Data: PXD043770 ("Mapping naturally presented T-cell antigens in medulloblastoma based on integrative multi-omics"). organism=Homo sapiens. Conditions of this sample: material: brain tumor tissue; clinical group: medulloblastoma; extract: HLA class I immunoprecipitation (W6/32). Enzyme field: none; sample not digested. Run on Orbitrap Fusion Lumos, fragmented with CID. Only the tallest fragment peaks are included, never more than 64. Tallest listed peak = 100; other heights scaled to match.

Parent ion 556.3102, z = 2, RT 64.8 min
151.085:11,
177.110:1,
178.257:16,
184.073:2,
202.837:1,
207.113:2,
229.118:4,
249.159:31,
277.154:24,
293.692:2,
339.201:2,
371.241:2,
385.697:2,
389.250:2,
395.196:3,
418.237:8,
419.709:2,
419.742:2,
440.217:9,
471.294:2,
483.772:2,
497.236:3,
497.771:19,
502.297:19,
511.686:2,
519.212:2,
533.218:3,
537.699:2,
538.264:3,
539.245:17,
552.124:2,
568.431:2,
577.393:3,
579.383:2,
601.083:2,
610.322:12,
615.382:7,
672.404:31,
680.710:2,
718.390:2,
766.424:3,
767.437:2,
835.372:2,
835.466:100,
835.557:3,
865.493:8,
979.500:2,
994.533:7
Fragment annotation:
229.118 → y2-H2O+
249.159 → a2+
277.154 → b2+
418.237 → y7++
440.217 → b3+
497.236 → b4+
497.771 → b8++
502.297 → y4+
610.322 → b5+
615.382 → y5+
672.404 → y6+
766.424 → b6+
835.466 → y7+
865.493 → b7+
994.533 → b8+
Peptide call: YLYGIRVEV - 0.99
Mods: none
Formula: C53H82N12O14
Monoisotopic mass: 1110.6073 Da
Precursor mass error: -1.3 ppm
Matched intensity: 73%
Protein: 1-acyl-sn-glycerol-3-phosphate acyltransferase alpha (AGPAT1, Q99943)
Residues: 78-86
Residues the ladder does not order: Y1-L2